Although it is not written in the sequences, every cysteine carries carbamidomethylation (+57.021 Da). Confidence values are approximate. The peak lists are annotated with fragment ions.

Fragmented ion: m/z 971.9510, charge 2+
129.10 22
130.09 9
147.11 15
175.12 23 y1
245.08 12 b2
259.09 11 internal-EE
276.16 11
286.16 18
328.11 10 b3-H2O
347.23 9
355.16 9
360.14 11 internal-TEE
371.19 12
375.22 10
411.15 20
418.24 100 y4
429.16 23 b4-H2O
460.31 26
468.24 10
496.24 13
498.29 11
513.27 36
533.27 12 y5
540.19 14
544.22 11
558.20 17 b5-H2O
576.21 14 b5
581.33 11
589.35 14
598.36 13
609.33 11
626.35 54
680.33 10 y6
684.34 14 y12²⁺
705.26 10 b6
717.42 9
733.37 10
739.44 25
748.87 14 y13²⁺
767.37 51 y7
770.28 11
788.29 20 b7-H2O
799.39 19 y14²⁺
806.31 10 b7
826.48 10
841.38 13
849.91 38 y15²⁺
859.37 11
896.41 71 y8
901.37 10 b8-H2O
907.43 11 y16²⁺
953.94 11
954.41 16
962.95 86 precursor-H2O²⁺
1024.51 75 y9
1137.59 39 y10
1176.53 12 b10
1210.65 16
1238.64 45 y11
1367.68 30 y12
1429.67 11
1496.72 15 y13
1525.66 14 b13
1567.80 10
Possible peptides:
1) EDTTEETLKESFDGSVR | 99%
Modifications: none
Calculated mass: 1941.8803 Da
Intensity explained: 62%
Bonds covered: 14 of 16
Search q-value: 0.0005
Organism: Homo sapiens

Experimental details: Sample organism: Homo sapiens. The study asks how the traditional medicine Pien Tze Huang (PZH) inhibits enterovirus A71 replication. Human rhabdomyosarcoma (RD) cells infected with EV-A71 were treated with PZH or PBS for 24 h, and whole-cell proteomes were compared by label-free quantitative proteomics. Conditions of this sample: run type: blank. Digestion: trypsin. Measured on Q Exactive HF (HCD).